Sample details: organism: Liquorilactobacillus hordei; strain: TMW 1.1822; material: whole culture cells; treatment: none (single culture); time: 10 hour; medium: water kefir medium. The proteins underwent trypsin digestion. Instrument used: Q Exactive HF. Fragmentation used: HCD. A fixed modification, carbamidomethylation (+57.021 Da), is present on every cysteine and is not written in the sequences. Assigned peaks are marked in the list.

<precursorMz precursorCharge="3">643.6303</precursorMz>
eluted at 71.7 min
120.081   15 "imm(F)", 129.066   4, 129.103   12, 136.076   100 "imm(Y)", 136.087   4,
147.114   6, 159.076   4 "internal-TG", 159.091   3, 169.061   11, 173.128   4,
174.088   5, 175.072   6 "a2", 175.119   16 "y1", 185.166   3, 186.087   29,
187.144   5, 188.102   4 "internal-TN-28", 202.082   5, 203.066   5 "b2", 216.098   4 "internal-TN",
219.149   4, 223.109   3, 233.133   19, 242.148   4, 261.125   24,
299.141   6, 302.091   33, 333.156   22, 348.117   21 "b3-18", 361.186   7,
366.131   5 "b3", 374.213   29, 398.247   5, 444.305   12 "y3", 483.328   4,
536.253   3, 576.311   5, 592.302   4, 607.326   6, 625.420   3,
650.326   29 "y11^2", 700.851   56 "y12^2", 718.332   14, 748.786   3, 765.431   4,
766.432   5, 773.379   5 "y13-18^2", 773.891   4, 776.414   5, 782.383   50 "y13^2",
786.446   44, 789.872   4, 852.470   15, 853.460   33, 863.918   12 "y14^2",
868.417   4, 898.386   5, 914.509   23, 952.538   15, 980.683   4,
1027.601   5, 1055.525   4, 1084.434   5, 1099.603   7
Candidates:
#1 DSYYTGTNYGTFDLRR - 90%
Modified residues: none | Molecular formula: C85H121N23O29 | Calculated mass: 1927.8701 Da | Precursor mass error: -0.5 ppm | Share of listed intensity explained: 42% | Cleavages seen: 6 of 15 | Protein: HD domain-containing protein (BSQ49_02470, A0A3Q8CCE5) | Position in protein: 176-191 | Stretches of unproven order: D1-S2, G6-D13, L14-R15